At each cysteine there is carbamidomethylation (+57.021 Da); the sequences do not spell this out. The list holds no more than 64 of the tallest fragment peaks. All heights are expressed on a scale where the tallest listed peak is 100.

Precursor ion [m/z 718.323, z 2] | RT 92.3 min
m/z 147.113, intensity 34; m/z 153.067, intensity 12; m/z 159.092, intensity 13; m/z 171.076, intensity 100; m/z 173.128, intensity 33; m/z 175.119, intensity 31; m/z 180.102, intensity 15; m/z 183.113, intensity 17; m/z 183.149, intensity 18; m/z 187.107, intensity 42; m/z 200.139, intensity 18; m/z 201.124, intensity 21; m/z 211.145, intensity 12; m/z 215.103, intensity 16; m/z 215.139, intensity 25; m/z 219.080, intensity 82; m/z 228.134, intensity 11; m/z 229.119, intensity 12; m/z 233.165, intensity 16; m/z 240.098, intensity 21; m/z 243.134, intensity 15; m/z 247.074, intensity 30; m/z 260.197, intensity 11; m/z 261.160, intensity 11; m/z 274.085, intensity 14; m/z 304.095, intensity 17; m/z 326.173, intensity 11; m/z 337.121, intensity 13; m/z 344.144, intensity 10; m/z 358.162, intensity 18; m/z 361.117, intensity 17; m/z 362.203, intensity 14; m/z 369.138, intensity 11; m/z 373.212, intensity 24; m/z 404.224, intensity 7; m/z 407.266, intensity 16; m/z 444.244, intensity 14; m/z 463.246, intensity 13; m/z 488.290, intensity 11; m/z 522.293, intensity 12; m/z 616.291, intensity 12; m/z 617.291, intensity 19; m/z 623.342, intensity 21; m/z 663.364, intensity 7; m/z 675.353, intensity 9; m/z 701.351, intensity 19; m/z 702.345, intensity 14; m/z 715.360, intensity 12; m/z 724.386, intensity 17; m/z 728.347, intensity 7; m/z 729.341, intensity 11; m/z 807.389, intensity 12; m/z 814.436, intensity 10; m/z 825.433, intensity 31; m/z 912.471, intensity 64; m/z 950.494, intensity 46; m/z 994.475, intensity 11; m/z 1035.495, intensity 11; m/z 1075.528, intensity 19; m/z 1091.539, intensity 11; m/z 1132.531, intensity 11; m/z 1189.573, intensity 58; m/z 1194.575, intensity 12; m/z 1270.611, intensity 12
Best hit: DMGGYSTTTDFIK
Conf.: very strong, 99%
Could also be: -
Chemical formula: C62H94N14O23S
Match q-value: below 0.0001
Observed mass: 1434.631 Da
Residues whose order the peaks leave open: D1-M2
Fragment ions: [(147.113, "y1"), (260.197, "y2"), (407.266, "y3"), (522.293, "y4"), (623.342, "y5"), (724.386, "y6"), (825.433, "y7"), (912.471, "y8"), (1075.528, "y9"), (1189.573, "y11"), (247.074, "b2"), (304.095, "b3"), (361.117, "b4"), (219.080, "a2")]

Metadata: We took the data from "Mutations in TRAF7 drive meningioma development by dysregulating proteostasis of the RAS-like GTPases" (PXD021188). Sample species: Homo sapiens. The study asks how loss of the E3 ubiquitin ligase TRAF7, mutated in meningioma, rewires the proteome of primary meningeal cells. These shotgun proteome runs likely compare TRAF7 knockdown (shTRAF7) with GFP control knockdown (shGFP), in triplicate. Digested with trypsin. For these measurements the instrument was Q Exactive HF.